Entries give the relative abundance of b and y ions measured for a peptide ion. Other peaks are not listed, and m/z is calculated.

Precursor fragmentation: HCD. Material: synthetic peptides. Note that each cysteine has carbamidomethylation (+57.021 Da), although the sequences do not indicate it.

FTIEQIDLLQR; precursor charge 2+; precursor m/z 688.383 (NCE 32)
175.119,24 <y1+>
249.123,62 <b2+>
303.178,25 <y2+>
362.207,6 <b3+>
379.232,1 <y6++>
416.262,29 <y3+>
443.261,2 <y7++>
491.250,12 <b4+>
507.783,1 <y8++>
529.346,55 <y4+>
564.325,1 <y9++>
619.309,6 <b5+>
644.373,84 <y5+>
732.393,2 <b6+>
757.457,68 <y6+>
885.515,79 <y7+>
1014.558,100 <y8+>
1127.642,45 <y9+>
1228.690,7 <y10+>

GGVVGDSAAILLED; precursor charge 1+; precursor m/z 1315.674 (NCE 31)
214.119,19 <b3+>
313.187,22 <b4+>
485.235,26 <b6+>
572.267,15 <b7+>
643.305,29 <b8+>
714.342,100 <b9+>
827.426,72 <b10+>
940.510,33 <b11+>

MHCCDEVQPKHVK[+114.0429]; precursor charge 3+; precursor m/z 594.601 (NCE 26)
261.156,18 <y1+>
269.107,47 <b2+>
352.601,3 <b5++>
360.224,12 <y2+>
361.719,12 <y5++>
429.137,8 <b3+>
466.657,6 <b7++>
475.283,12 <y7++>
497.283,6 <y3+>
539.804,5 <y8++>
677.333,10 <y10++>
704.195,5 <b5+>
711.789,8 <b11++>
722.431,47 <y5+>
757.348,100 <y11++>
761.323,15 <b12++>
825.877,22 <y12++>
833.237,31 <b6+>
850.489,6 <y6+>
932.306,19 <b7+>
1060.365,9 <b8+>

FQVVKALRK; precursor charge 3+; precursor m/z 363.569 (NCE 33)
147.113,30 <y1+>
276.134,23 <b2+>
303.214,6 <y2+>
308.219,19 <y5++>
357.753,11 <y6++>
375.203,4 <b3+>
407.287,9 <y7++>
416.298,21 <y3+>
471.316,6 <y8++>
487.335,100 <y4+>
615.430,66 <y5+>
714.498,35 <y6+>
813.567,3 <y7+>

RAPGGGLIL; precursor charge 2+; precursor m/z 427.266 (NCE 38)
132.102,30 <y1+>
220.124,1 <b5++>
228.146,7 <b2+>
245.186,11 <y2+>
248.635,1 <b6++>
382.220,4 <b4+>
439.241,6 <b5+>
496.263,100 <b6+>
609.347,97 <b7+>
722.431,7 <b8+>

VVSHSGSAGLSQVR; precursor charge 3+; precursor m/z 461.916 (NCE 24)
175.119,4 <y1+>
199.144,6 <b2+>
245.143,10 <y4++>
274.187,9 <y2+>
301.685,6 <y5++>
327.664,2 <b7++>
330.195,2 <y6++>
363.182,2 <b8++>
365.714,1 <y7++>
391.693,5 <b9++>
402.246,16 <y3+>
423.235,1 <b4+>
448.235,2 <b10++>
489.278,100 <y4+>
491.751,2 <b11++>
510.267,1 <b5+>
549.786,3 <y11++>
567.289,2 <b6+>
593.302,29 <y12++>
602.362,11 <y5+>
642.836,16 <y13++>
654.321,8 <b7+>
659.383,22 <y6+>
725.358,6 <b8+>
730.421,2 <y7+>
782.379,42 <b9+>
874.474,2 <y9+>
895.463,5 <b10+>
961.506,3 <y10+>

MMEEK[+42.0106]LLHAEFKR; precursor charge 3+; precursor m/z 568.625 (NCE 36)
175.119,34 <y1+>
263.088,13 <b2+>
303.214,4 <y2+>
394.214,24 <y6++>
450.282,14 <y3+>
450.756,9 <y7++>
507.298,7 <y8++>
579.325,17 <y4+>
592.351,31 <y9++>
650.362,57 <y5+>
656.872,16 <y10++>
721.394,26 <y11++>
786.914,33 <y12++>
787.421,100 <y6+>
900.505,69 <y7+>
1013.589,37 <y8+>
1183.695,9 <y9+>
1312.737,2 <y10+>

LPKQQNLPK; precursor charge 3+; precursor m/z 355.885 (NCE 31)
147.113,34 <y1+>
211.144,4 <b2+>
244.166,100 <y2+>
355.203,7 <b6++>
357.250,9 <y3+>
428.256,41 <y7++>
471.293,9 <y4+>
476.782,77 <y8++>
599.351,12 <y5+>
709.399,33 <b6+>
727.410,50 <y6+>
855.505,21 <y7+>